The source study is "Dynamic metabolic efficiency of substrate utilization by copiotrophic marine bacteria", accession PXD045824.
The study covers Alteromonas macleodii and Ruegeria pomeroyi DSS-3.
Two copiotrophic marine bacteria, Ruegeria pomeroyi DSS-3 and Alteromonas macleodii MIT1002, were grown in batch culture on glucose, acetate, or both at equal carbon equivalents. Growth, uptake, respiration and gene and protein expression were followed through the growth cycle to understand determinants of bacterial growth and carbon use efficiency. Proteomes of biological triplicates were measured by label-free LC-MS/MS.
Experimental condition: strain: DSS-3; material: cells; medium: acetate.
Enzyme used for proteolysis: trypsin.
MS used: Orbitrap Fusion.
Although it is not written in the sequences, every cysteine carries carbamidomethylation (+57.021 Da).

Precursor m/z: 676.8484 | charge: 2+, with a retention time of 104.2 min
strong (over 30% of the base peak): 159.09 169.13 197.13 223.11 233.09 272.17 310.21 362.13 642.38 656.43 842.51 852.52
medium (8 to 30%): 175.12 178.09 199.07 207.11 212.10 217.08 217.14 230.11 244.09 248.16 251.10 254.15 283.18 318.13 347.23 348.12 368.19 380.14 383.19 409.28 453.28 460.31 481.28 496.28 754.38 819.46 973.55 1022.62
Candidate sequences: {"YSEMWPVIVTK": 0.99}
Mods: none; Theoretical neutral mass: 1351.6846 Da; Error: -1.7 ppm; Bond coverage: 7 of 10; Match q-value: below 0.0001; Residues whose order the peaks leave open: Y1-S2, P6-V7, T10-K11
What each peak is: 159.09 (immonium W), 223.11 (a2), 233.09 (b2-H2O), 248.16 (y2), 251.10 (b2), 310.21 (int. PVI), 347.23 (y3), 348.12 (int. SEM), 362.13 (b3-H2O), 380.14 (b3), 409.28 (int. PVIV), 460.31 (y4), 656.43 (y6), 842.51 (y7), 973.55 (y8)